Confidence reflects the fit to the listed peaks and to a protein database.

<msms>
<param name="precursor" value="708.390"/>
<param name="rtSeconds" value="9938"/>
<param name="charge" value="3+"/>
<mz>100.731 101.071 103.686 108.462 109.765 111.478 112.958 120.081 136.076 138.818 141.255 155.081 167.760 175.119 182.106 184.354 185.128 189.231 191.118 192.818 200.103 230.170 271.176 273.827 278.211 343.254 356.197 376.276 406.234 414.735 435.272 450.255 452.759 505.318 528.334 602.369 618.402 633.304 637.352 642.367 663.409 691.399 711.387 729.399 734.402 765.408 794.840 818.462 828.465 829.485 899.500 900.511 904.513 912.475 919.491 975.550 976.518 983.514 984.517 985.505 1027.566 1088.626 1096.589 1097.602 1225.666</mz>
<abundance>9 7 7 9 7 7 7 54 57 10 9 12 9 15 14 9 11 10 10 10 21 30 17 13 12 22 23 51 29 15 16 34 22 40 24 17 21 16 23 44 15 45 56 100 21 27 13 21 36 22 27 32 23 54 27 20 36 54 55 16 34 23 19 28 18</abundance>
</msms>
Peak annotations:
ion	m/z
y(1) +R	175.119
y(3) +FL	435.272
y(5) +MA	637.352
y(6) +Q	765.408
y(7) +F	912.475
y(8) +A	983.514
y(9) +L	1096.589
b(1) +(tmt)-L	343.254
b(4) +SPD	642.367
b(5) +S	729.399
b(6) +V	828.465
b(7) +A	899.500
b(8) +Q	1027.566
y(2)-NH3	271.176
b(5)-H2O	711.387
immonium Q	101.071
immonium F	120.081
whole tag	230.170
y(8) 13C	984.517
First choice: (tmt)-LSPDSVAQLAFQMAFLR (0.99)
Modifications: a TMT 6/10/11-plex tag on the N-terminus | Share of listed intensity explained: 43% | Backbone bonds with an ion: 12 of 16 | Measured neutral mass: 2122.148 Da | Residues the ladder does not order: S2-D4, M13-A14, F15-L16

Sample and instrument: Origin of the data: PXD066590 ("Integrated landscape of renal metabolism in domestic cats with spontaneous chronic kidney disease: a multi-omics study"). Origin (species): Felis catus. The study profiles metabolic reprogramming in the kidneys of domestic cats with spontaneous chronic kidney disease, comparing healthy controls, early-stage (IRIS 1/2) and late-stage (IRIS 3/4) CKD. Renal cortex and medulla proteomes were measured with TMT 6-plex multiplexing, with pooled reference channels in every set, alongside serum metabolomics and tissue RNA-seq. Protease for the digest: trypsin. Analysis was carried out on Orbitrap Fusion Lumos.